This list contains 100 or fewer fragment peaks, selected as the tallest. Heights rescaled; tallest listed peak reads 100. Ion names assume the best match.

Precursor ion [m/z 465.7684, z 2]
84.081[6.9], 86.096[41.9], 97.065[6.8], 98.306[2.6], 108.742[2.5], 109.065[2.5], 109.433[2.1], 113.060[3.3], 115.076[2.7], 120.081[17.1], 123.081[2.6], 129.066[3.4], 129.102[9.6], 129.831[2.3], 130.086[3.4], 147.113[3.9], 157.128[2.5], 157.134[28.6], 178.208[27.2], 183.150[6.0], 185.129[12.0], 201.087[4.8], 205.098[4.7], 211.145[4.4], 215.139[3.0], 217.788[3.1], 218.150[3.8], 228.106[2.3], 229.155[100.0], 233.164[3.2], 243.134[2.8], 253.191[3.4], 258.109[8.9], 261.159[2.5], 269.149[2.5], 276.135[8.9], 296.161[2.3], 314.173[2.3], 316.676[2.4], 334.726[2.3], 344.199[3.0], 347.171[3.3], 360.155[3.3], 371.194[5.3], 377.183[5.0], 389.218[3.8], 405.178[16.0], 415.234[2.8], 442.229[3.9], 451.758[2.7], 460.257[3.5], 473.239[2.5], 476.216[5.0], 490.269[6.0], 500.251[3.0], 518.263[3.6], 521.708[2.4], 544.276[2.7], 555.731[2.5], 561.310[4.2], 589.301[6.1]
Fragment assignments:
immonium L/I: 86.096
immonium F: 120.081
y2-H2O: 211.145
y2: 229.155
b2: 258.109
b3: 371.194
b4: 442.229
Ranked matches:
  [+42.0106]-TNIALFIP - near certain, 99%
Chemical formula: C45H71N9O12
Error: +0.0 ppm
Neutral mass: 929.522 Da
Order taken from the database: T1-N2, L5-F6, I7-P8

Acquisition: The sample was sourced from Borreliella burgdorferi. The sample: run type: fraction series; strain: B31-5A4; extract: total proteome, high pH reversed-phase fractionation; fraction: fraction 4.